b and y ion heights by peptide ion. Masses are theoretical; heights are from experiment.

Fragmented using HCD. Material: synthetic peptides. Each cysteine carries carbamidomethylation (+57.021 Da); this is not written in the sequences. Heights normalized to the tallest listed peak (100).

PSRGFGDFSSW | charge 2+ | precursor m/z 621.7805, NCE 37
185.09 2 b(2)
205.10 60 y(1)
292.13 34 y(2)
301.66 1 b(6) 2+
341.19 8 b(3)
359.17 27 b(7) 2+
379.16 1 y(3)
398.21 2 b(4)
432.70 2 b(8) 2+
476.22 1 b(9) 2+
545.28 3 b(5)
602.30 6 b(6)
717.33 100 b(7)
864.40 14 b(8)
951.43 11 b(9)
1038.46 6 b(10)
1058.47 1 y(9)
1145.50 3 y(10)

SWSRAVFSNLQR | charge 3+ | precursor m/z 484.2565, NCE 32
175.12 12 y(1)
208.63 1 y(3) 2+
259.13 1 b(4) 2+
265.66 1 y(4) 2+
274.12 13 b(2)
294.65 3 b(5) 2+
303.18 13 y(2)
344.18 2 b(6) 2+
382.71 1 y(6) 2+
416.26 15 y(3)
417.72 1 b(7) 2+
461.23 1 b(8) 2+
517.25 6 b(4)
518.25 2 b(9) 2+
530.30 21 y(4)
545.81 2 y(9) 2+
574.80 1 b(10) 2+
588.29 16 b(5)
589.33 100 y(10) 2+
617.34 41 y(5)
682.37 13 y(11) 2+
687.36 27 b(6)
764.40 19 y(6)
834.43 7 b(7)
863.47 2 y(7)
921.46 2 b(8)
934.51 3 y(8)
1035.50 3 b(9)

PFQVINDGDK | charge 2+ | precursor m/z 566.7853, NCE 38
147.11 45 y(1)
245.13 87 b(2)
262.14 14 y(2)
319.16 91 y(3)
331.16 2 y(6) 2+
373.19 91 b(3)
434.19 55 y(4)
472.26 17 b(4)
548.23 100 y(5)
585.34 3 b(5)
661.32 96 y(6)
760.38 72 y(7)
871.43 47 b(8)
888.44 34 y(8)
1035.51 31 y(9)

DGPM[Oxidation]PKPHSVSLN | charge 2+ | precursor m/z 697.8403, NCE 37
133.06 69 y(1)
173.06 8 b(2)
246.14 29 y(2)
270.11 100 b(3)
333.18 8 y(3)
417.14 47 b(4)
438.71 32 b(8) 2+
482.22 71 b(9) 2+
531.76 12 b(10) 2+
575.27 25 b(11) 2+
611.82 3 y(11) 2+
631.81 5 b(12) 2+
642.29 4 b(6)
656.34 4 y(6)
753.39 29 y(7)
876.40 14 b(8)
963.44 8 b(9)
978.54 30 y(9)
1062.50 4 b(10)
1149.54 3 b(11)

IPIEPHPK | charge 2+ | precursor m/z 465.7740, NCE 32
147.11 2 y(1)
211.14 19 b(2)
239.64 1 y(4) 2+
244.17 30 y(2)
324.23 1 b(3)
344.19 1 b(6) 2+
360.71 1 y(6) 2+
381.22 6 y(3)
409.23 100 y(7) 2+
453.27 2 b(4)
478.28 28 y(4)
550.32 1 b(5)
607.32 16 y(5)
687.38 1 b(6)
720.40 20 y(6)
817.46 15 y(7)

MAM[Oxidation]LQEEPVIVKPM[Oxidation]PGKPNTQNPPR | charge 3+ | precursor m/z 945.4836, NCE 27
175.12 7 y(1)
203.08 8 b(2)
350.12 85 b(3)
463.20 35 b(4)
591.26 30 b(5)
603.32 9 y(11) 2+
720.31 27 b(6)
725.37 23 y(13) 2+
789.41 27 y(14) 2+
849.35 25 b(7)
923.47 35 y(8)
993.55 100 y(18) 2+
1058.07 34 y(19) 2+
1122.59 52 y(20) 2+
1186.62 14 y(21) 2+
1205.64 16 y(11)
1243.17 20 y(22) 2+
1385.72 12 b(12)
1449.73 11 y(13)
1577.82 8 y(14)

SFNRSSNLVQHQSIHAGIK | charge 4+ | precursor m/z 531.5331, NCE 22
147.11 3 y(1)
235.11 9 b(2)
263.16 3 y(5) 2+
397.18 2 b(7) 2+
406.56 6 y(11) 3+
427.25 3 y(8) 2+
444.26 2 y(12) 3+
453.73 13 b(8) 2+
482.27 7 y(13) 3+
495.78 18 y(9) 2+
503.26 8 b(9) 2+
525.31 3 y(5)
559.81 26 y(10) 2+
579.29 6 b(15) 3+
602.97 2 b(16) 3+
609.34 41 y(11) 2+
621.98 3 b(17) 3+
630.34 100 y(17) 3+
659.67 12 b(18) 3+
665.88 7 y(12) 2+
679.36 13 y(18) 3+
722.90 6 y(13) 2+
793.36 11 b(7)
799.91 3 b(14) 2+
906.44 9 b(8)

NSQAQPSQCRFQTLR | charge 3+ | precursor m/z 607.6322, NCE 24
175.12 2 y(1)
202.08 7 b(2)
330.14 9 b(3)
401.18 7 b(4)
529.24 3 b(5)
646.83 100 y(10) 2+
710.86 35 y(11) 2+
746.38 56 y(12) 2+
810.41 22 y(13) 2+

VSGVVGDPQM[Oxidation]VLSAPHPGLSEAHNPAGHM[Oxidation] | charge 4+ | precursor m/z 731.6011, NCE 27
166.05 2 y(1)
187.11 6 b(2)
244.13 21 b(3)
343.20 39 b(4)
425.68 2 y(8) 2+
442.27 14 b(5)
499.29 2 b(6)
523.24 1 y(15) 3+
528.22 9 y(5)
546.92 1 y(16) 3+
613.62 1 y(18) 3+
614.31 7 b(7)
642.27 4 y(6)
646.65 1 y(19) 3+
667.30 14 y(13) 2+
695.66 1 y(20) 3+
738.35 2 y(21) 3+
770.70 100 y(22) 3+
784.36 20 y(15) 2+
809.04 13 y(23) 3+
819.88 7 y(16) 2+
828.05 34 y(24) 3+
839.43 4 b(9)
861.07 44 y(25) 3+
863.39 25 y(17) 2+
919.93 22 y(18) 2+
969.47 14 y(19) 2+
986.46 2 b(10)
1042.99 9 y(20) 2+
1085.53 4 b(11)
1155.54 2 y(22) 2+
1333.60 2 y(13)

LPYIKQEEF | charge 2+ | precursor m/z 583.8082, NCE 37
166.09 100 y(1)
211.14 46 b(2)
295.13 7 y(2)
374.21 75 b(3)
487.29 9 b(4)
527.27 36 y(8) 2+
552.23 18 y(4)
615.39 5 b(5)
680.33 91 y(5)
743.45 7 b(6)
793.41 54 y(6)
872.49 6 b(7)
956.47 44 y(7)
1001.53 3 b(8)
1053.53 16 y(8)

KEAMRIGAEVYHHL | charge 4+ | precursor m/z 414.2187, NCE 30
132.10 21 y(1)
136.08 79 y(3) 3+
203.61 8 y(3) 2+
258.14 2 b(2)
269.16 100 y(2)
285.15 33 y(4) 2+
308.67 3 b(5) 2+
334.68 21 y(5) 2+
365.21 2 b(6) 2+
393.72 8 b(7) 2+
399.20 2 y(6) 2+
406.22 71 y(3)
429.24 46 b(8) 2+
434.72 2 y(7) 2+
463.23 5 y(8) 2+
466.24 13 y(12) 3+
493.76 92 b(9) 2+
508.26 4 b(13) 3+
509.26 10 y(13) 3+
519.77 2 y(9) 2+
543.29 23 b(10) 2+
569.28 73 y(4)
616.32 5 b(5)
624.82 5 b(11) 2+
663.34 11 y(11) 2+
668.35 20 y(5)
693.35 14 b(12) 2+
698.86 7 y(12) 2+
729.41 33 b(6)
797.39 5 y(6)
857.47 2 b(8)
925.45 2 y(8)
986.51 7 b(9)
1085.58 2 b(10)
1248.64 3 b(11)

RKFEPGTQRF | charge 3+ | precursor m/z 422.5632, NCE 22
166.09 2 y(1)
216.64 2 b(3) 2+
276.15 3 y(4) 2+
281.16 21 b(4) 2+
285.20 2 b(2)
322.19 1 y(2)
329.69 27 b(5) 2+
353.19 100 y(6) 2+
358.20 17 b(6) 2+
408.72 8 b(7) 2+
432.27 5 b(3)
450.25 13 y(3)
472.75 1 b(8) 2+
550.80 2 b(9) 2+
551.29 17 y(4)
561.31 57 b(4)
608.32 32 y(5)
705.37 46 y(6)
715.39 1 b(6)
834.41 1 y(7)